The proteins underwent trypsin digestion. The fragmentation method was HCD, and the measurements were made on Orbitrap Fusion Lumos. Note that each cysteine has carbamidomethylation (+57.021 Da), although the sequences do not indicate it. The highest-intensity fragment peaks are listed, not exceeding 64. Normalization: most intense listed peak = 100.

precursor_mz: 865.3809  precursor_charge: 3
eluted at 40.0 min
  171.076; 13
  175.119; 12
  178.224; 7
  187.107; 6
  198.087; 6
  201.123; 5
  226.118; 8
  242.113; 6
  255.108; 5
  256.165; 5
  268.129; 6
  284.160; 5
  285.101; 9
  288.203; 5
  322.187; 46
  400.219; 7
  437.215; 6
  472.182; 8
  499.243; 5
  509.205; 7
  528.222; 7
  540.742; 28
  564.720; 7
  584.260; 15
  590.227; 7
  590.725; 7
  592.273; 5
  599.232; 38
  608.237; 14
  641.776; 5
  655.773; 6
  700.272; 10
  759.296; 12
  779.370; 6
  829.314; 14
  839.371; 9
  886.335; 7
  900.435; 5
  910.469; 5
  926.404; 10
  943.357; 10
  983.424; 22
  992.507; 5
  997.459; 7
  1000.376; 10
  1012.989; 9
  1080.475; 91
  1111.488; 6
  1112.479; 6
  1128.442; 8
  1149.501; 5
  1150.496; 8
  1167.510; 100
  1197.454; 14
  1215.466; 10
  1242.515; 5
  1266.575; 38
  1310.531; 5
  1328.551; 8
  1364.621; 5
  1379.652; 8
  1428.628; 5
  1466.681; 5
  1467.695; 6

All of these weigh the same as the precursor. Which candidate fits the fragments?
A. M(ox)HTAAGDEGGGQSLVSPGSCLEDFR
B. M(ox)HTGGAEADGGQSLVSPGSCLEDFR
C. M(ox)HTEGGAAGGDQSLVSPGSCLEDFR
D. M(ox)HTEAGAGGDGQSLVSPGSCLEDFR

A
For the b and y ions, the match counts are 26 for A, 24 for B, 21 for C and 22 for D.

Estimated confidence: fairly high, 85%
Other contenders: MH(ox)TAAGDEGGGQSLVSPGSCLEDFR [very low, 10%]
Annotated peaks (best match): {"175.119": "y1", "187.107": "VS internal", "201.123": "SL internal", "242.113": "SPG internal", "284.160": "VSP internal", "285.101": "b2", "322.187": "y2", "437.215": "y3", "472.182": "b10++", "528.222": "b5", "540.742": "y9++", "564.720": "b12++", "584.260": "y10++", "599.232": "b13-H2O++", "608.237": "b13++", "655.773": "b14-H2O++", "700.272": "b7", "829.314": "b8", "839.371": "y6", "886.335": "b9", "926.404": "y7", "943.357": "b10", "983.424": "y8", "1000.376": "b11", "1080.475": "y9", "1128.442": "b12", "1149.501": "y10-H2O", "1167.510": "y10", "1197.454": "b13-H2O", "1215.466": "b13", "1266.575": "y11", "1310.531": "b14-H2O", "1328.551": "b14", "1379.652": "y12", "1466.681": "y13", "1467.695": "y13 isotope"}